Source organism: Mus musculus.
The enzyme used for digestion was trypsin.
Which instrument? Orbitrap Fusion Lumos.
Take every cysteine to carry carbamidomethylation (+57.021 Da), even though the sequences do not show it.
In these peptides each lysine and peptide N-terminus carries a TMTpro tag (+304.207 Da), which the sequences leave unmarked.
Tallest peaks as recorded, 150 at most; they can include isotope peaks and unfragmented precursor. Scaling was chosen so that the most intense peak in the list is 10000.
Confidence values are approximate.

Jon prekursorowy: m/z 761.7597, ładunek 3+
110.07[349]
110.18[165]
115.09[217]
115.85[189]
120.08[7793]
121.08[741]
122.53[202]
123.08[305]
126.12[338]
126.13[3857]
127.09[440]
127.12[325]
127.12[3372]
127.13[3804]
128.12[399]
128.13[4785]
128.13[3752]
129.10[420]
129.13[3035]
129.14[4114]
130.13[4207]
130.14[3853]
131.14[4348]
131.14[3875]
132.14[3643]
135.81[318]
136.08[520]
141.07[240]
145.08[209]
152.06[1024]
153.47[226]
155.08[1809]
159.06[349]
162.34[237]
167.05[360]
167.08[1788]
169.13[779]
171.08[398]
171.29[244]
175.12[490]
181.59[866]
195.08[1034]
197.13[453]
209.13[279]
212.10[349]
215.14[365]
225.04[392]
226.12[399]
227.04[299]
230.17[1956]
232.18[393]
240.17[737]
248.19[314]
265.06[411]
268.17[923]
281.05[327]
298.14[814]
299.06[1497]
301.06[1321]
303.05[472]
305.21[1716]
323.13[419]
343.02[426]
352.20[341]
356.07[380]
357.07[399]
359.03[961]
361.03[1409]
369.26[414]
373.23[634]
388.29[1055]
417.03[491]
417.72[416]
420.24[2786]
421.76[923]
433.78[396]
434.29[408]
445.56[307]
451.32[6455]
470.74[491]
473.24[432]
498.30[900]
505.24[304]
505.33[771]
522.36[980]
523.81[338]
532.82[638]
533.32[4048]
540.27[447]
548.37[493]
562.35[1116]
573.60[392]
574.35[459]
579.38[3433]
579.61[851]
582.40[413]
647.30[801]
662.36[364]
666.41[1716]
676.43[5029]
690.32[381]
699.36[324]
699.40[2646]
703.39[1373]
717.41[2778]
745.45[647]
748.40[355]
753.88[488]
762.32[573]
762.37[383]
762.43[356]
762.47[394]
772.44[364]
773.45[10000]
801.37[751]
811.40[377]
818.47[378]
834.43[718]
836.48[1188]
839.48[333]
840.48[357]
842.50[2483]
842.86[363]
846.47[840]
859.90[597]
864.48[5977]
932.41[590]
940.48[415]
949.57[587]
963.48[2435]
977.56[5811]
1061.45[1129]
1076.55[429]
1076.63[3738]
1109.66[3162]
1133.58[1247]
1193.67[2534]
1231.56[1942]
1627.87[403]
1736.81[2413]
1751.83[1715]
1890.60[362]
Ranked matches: {"DLPSFLVPGLPS[Phospho]PQK": "almost certain, 99%"}
Modifications: phosphorylation on S12
Molecular formula: C91[13C]14H170N19[15N]4O30P
Bonds covered: 10 of 14
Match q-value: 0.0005
Source protein: Capping protein-inhibiting regulator of actin dynamics (Cracd, Q5PR69)
Position in protein: 856-870
Organism: Mus musculus
Observed mass: 2282.257 Da
Peak annotations:
451.32 y1
579.38 y2
676.43 y3
940.48 y5
470.74 y5²⁺
420.24 b1
533.32 b2
717.41 b4
864.48 b5
977.56 b6
1076.63 b7
562.35 y2-NH3
745.45 y4-H3PO4
373.23 y4-H3PO4²⁺
842.50 y5-H3PO4
421.76 y5-H3PO4²⁺
1109.66 y8-H3PO4
699.40 b4-H2O
846.47 b5-H2O
505.33 a2
836.48 a5
949.57 a6
127.09 int PG-CO
155.08 int PG
169.13 int VP-CO
197.13 int VP
226.12 int PQ
265.06 int PS[Phospho]
268.17 int PGL
120.08 imm. F
305.21 cleaved tag
126.12 reporter ion
126.13 reporter ion
127.12 reporter ion
127.12 reporter ion
127.13 reporter ion
128.12 reporter ion
128.13 reporter ion
128.13 reporter ion
129.13 reporter ion
129.14 reporter ion
130.13 reporter ion
130.14 reporter ion
131.14 reporter ion
131.14 reporter ion
132.14 reporter ion
121.08 imm. F M+1